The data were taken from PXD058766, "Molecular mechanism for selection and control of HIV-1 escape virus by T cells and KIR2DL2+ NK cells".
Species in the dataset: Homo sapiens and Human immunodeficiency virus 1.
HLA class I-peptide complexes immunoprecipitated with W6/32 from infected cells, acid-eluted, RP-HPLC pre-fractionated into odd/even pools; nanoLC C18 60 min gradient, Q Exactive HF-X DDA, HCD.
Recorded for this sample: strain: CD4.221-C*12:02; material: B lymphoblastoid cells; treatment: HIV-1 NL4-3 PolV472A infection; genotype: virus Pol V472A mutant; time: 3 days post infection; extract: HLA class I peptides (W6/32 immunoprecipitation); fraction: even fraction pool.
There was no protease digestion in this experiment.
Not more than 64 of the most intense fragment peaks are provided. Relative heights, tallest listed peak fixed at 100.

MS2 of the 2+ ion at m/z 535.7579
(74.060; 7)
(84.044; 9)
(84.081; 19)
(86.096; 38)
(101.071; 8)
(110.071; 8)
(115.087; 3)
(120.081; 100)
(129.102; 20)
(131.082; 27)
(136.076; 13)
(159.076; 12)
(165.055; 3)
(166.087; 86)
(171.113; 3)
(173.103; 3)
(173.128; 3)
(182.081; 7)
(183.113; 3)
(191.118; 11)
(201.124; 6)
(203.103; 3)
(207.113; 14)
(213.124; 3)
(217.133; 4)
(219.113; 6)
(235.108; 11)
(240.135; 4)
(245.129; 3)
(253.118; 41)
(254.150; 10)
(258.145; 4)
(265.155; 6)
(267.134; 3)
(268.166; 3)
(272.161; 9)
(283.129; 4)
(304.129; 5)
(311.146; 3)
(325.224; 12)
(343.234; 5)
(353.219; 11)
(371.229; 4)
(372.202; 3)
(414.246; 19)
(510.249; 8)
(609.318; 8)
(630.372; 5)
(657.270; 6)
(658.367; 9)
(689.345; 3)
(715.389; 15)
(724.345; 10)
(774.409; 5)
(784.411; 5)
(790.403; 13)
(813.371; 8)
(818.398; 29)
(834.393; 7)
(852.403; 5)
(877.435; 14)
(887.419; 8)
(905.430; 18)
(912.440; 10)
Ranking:
#1 SAVRPFGCSF (0.99)
Monoisotopic mass: 1069.5015 Da; Mass error: -0.2 ppm; Matched intensity: 59%; Bond coverage: 7 of 9; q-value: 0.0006; Source protein: Proteasome subunit alpha type-3 (PSMA3, P25788)
Peak annotations: 166.09 is y1, 253.12 is y2, 657.27 is y6, 813.37 is y7, 912.44 is y8, 159.08 is b2, 258.15 is b3, 414.25 is b4, 658.37 is b6, 715.39 is b7, 818.40 is b8, 905.43 is b9, 235.11 is y2-H2O, 240.14 is b3-H2O, 887.42 is b9-H2O, 131.08 is a2, 630.37 is a6, 790.40 is a8, 877.44 is a9, 171.11 is internal AV, 217.13 is internal PF-CO, 245.13 is internal PF, 120.08 is Imm-F
Probable second peptide in the scan: FAQDVGRMF/2 at m/z 535.76, with 219.11 is b2, 510.25 is y4, 609.32 is y5, 724.35 is y6, 852.40 is y7